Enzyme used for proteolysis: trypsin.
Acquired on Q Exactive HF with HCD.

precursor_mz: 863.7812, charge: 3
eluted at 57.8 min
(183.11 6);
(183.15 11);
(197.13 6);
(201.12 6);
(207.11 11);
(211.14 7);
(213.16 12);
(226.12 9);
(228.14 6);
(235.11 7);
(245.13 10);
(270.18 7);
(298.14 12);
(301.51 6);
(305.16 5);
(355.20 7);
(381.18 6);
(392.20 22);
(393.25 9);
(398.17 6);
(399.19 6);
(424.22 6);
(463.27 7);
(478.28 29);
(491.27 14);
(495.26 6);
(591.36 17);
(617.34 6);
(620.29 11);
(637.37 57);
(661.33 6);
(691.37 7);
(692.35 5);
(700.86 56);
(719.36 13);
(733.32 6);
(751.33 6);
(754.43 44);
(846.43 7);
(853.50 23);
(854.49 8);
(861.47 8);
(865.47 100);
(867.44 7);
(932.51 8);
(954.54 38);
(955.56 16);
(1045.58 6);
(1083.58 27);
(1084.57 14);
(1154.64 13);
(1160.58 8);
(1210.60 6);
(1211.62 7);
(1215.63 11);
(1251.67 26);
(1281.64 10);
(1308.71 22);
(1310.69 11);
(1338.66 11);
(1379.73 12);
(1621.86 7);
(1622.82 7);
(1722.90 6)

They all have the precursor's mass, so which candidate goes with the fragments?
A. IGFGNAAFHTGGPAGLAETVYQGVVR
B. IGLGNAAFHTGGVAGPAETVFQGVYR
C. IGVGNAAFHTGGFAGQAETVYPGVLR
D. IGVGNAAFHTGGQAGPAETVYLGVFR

Candidate D. Count the b and y ions that match: 0 for A, 0 for B, 5 for C and 18 for D.

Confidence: high
Peaks accounted for: int. AGP = 226.12, b3 = 270.18, int. PAE = 298.14, y2-NH3 = 305.16, int. PAET = 399.19, b5-NH3 = 424.22, y4 = 478.28, b6-NH3 = 495.26, y5 = 591.36, y11-H2O^2 = 617.34, b15-NH3^2 = 661.33, y6 = 754.43, y7 = 853.50, b9 = 867.44, y8 = 954.54, y9 = 1083.58, y10 = 1154.64, y23^2 = 1160.58, b13 = 1210.60, b13 13C = 1211.62, y11 = 1251.67, b14 = 1281.64, y12 = 1308.71, b15 = 1338.66, y13 = 1379.73, y16 = 1621.86, y17 = 1722.90